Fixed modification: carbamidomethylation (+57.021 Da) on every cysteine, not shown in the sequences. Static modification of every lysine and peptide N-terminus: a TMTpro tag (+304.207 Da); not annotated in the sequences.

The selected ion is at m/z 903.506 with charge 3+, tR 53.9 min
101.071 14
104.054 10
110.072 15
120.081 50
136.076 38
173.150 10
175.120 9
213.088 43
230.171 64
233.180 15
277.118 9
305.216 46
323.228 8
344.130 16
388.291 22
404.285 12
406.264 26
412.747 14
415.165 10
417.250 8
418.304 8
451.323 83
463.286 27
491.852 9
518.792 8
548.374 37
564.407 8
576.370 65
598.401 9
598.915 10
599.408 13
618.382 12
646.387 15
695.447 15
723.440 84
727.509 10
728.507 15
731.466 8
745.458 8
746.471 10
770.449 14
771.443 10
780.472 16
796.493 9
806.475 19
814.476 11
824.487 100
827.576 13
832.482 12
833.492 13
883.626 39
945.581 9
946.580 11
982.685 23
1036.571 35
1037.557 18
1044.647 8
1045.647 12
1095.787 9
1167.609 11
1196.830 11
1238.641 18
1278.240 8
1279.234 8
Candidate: VGQGVSLVYYQQALQGDFK (fairly confident)
Modified residues: only the fixed ones; Molecular formula: C112[13C]14H196N26[15N]4O35; Calculated mass: 2707.4830 Da; Explained intensity: 25%; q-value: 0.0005
Interpreted peaks:
101.071 14 immonium Q
104.054 10 ?
110.072 15 ?
120.081 50 immonium F
136.076 38 immonium Y
173.150 10 ?
175.120 9 ?
213.088 43 ?
230.171 64 ?
233.180 15 ?
277.118 9 ?
305.216 46 tag ion
323.228 8 ?
344.130 16 ?
388.291 22 ?
404.285 12 b1
406.264 26 ?
412.747 14 ?
415.165 10 ?
417.250 8 ?
418.304 8 ?
451.323 83 y1
463.286 27 ?
491.852 9 ?
518.792 8 ?
548.374 37 ?
564.407 8 ?
576.370 65 ?
598.401 9 y2
598.915 10 ?
599.408 13 ?
618.382 12 ?
646.387 15 b4
695.447 15 ?
723.440 84 ?
727.509 10 ?
728.507 15 ?
731.466 8 ?
745.458 8 b5
746.471 10 ?
770.449 14 y4
771.443 10 ?
780.472 16 ?
796.493 9 ?
806.475 19 ?
814.476 11 b6-H2O
824.487 100 ?
827.576 13 ?
832.482 12 b6
833.492 13 ?
883.626 39 ?
945.581 9 b7
946.580 11 ?
982.685 23 ?
1036.571 35 ?
1037.557 18 ?
1044.647 8 b8
1045.647 12 ?
1095.787 9 ?
1167.609 11 ?
1196.830 11 ?
1238.641 18 ?
1278.240 8 ?
1279.234 8 ?

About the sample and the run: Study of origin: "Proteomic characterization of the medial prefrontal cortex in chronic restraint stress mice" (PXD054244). Biological source: Mus musculus. Sample details: material: medial prefrontal cortex. Peptides were produced with trypsin as the protease. Spectrometer: Orbitrap Fusion Lumos.